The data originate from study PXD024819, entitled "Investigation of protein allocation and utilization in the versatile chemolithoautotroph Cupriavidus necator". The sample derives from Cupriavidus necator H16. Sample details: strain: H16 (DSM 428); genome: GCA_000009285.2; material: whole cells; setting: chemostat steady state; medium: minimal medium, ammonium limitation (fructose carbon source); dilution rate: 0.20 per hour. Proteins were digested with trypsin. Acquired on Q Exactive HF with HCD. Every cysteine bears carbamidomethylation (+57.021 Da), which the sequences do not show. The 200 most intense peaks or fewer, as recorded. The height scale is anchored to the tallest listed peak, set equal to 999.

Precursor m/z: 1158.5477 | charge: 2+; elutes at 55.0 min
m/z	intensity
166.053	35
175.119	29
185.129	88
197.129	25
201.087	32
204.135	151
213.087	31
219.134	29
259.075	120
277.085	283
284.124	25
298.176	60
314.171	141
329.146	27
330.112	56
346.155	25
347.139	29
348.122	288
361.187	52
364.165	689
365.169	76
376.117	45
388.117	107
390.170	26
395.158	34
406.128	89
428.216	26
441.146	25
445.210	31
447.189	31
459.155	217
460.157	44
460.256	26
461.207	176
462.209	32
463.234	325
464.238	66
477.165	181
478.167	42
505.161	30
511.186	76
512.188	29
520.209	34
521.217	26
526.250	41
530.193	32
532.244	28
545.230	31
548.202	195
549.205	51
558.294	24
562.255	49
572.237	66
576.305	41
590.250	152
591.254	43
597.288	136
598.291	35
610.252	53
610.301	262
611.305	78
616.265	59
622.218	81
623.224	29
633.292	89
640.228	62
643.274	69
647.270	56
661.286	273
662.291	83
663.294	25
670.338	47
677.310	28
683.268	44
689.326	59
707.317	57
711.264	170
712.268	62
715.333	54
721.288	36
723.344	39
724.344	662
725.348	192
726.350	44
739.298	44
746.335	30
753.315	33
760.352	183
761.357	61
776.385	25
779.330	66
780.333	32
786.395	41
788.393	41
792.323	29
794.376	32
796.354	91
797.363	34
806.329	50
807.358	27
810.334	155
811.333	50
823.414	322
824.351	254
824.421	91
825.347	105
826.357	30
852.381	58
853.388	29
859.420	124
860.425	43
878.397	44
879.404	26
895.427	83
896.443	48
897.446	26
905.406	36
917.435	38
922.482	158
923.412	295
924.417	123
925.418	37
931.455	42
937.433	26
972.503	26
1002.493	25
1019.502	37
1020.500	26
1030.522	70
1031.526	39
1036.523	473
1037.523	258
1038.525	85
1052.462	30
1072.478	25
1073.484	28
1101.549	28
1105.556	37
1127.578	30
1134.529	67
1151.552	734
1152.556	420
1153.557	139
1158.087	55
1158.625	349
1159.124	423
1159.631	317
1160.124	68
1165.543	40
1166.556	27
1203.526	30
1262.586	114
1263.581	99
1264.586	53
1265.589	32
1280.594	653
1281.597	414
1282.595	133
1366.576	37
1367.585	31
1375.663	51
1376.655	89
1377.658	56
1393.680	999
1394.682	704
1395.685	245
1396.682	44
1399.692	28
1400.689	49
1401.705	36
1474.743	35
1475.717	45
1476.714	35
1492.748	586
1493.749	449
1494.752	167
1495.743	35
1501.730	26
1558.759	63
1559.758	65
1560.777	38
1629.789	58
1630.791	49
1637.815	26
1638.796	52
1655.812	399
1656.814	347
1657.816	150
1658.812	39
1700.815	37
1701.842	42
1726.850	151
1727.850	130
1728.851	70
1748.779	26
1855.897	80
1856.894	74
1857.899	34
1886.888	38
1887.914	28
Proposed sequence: LAEM(+15.99)EAYVLEN(+0.98)NVVNFVCGK [0.98]
PTMs: oxidation on M4 and deamidation on N11
Calculated mass: 2315.0814 Da
Error: -0.2 ppm
Share of listed intensity explained: 69%
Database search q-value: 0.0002
Species: Cupriavidus necator
Order not shown by the fragments: L1-A2, L9-E10, G19-K20
Peak annotations:
204.135	y2
364.165	y3
463.234	y4
610.301	y5
724.344	y6
823.414	y7
922.482	y8
1036.523	y9
1151.552	y10
1393.680	y12
1492.748	y13
1655.812	y14
1726.850	y15
1855.897	y16
185.129	b2
314.171	b3
461.207	b4
590.250	b5
661.286	b6
824.351	b7
923.412	b8
1165.543	b10
346.155	y3-H2O
347.139	y3-NH3
707.317	y6-NH3
1019.502	y9-NH3
1134.529	y10-NH3
1375.663	y12-H2O
1376.655	y12-NH3
1474.743	y13-H2O
1475.717	y13-NH3
1637.815	y14-H2O
1638.796	y14-NH3
526.250	b5-CH4SO
572.237	b5-H2O
597.288	b6-CH4SO
643.274	b6-H2O
760.352	b7-CH4SO
859.420	b8-CH4SO
905.406	b8-H2O
972.503	b9-CH4SO
1101.549	b10-CH4SO
562.255	a5
633.292	a6
796.354	a7
895.427	a8
201.087	int(AE)
259.075	int(EM(+15.99)-H2O)
277.085	int(EM(+15.99))
329.146	int(N(+0.98)NV)
330.112	int(AEM(+15.99)-H2O)
348.122	int(AEM(+15.99))
361.187	int(VNF)
388.117	int(EM(+15.99)E-H2O)
406.128	int(EM(+15.99)E)
428.216	int(N(+0.98)NVV)
460.256	int(VVNF)
477.165	int(AEM(+15.99)E)
511.186	int(M(+15.99)EAY)
521.217	int(NFVC)
365.169	y3 isotope
462.209	b4 isotope
464.238	y4 isotope
478.167	int(AEM(+15.99)E) isotope
512.188	int(M(+15.99)EAY) isotope
591.254	b5 isotope
598.291	b6-CH4SO isotope
611.305	y5 isotope
662.291	b6 isotope
663.294	b6 2nd isotope
725.348	y6 isotope
726.350	y6 2nd isotope
761.357	b7-CH4SO isotope
797.363	a7 isotope
824.421	y7 isotope
825.347	b7 isotope
826.357	b7 2nd isotope
860.425	b8-CH4SO isotope
924.417	b8 isotope
925.418	b8 2nd isotope
1020.500	y9-NH3 isotope
1037.523	y9 isotope
1038.525	y9 2nd isotope
1152.556	y10 isotope
1153.557	y10 2nd isotope
1166.556	b10 isotope
1377.658	y12-NH3 isotope
1394.682	y12 isotope
1395.685	y12 2nd isotope
1396.682	y12 3rd isotope
1476.714	y13-NH3 isotope
1493.749	y13 isotope
1494.752	y13 2nd isotope
1495.743	y13 3rd isotope
1656.814	y14 isotope
1657.816	y14 2nd isotope
1658.812	y14 3rd isotope
1727.850	y15 isotope
1728.851	y15 2nd isotope
1856.894	y16 isotope
1857.899	y16 2nd isotope